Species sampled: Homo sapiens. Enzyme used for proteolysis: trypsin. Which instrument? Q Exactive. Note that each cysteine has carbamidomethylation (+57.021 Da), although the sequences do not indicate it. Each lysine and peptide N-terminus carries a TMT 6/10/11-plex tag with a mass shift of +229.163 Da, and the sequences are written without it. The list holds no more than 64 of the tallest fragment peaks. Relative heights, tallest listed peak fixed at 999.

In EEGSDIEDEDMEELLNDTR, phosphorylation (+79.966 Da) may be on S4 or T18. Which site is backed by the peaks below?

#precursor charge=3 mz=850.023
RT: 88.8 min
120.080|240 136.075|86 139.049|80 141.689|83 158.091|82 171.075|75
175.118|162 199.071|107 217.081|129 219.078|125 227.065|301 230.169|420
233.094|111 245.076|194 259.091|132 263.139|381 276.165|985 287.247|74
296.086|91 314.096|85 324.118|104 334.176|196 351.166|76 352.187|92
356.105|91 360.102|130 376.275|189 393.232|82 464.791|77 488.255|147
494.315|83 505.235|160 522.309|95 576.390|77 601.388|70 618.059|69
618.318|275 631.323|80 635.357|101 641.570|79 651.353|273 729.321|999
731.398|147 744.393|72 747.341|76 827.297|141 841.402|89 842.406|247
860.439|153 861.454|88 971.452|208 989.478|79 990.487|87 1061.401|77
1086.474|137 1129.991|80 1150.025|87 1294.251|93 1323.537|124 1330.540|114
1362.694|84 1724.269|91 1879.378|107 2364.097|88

Supporting ion data: y2 at 276.165, y4 at 505.235 and y5 at 618.318. Fit: S4, not T18. EEGS(ph)DIEDEDMEELLNDTR, modified at S4.

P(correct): 99%
Peak labels:
ion	m/z
y1-NH3	158.09
y1	175.12
int. DT-H2O	199.07
int. DT	217.08
int. ED-H2O	227.07
tag ion	230.17
int. ED	245.08
int. EE	259.09
y2	276.17
int. DED	360.10
b2	488.26
y4	505.24
y5	618.32
b5-H3PO4	729.32
y6	731.40
b5	827.30
b6-H3PO4	842.41
y7	860.44
b7-H3PO4	971.45
y8	989.48
y8 M+1	990.49
b8-H3PO4	1086.47
b10-H3PO4	1330.54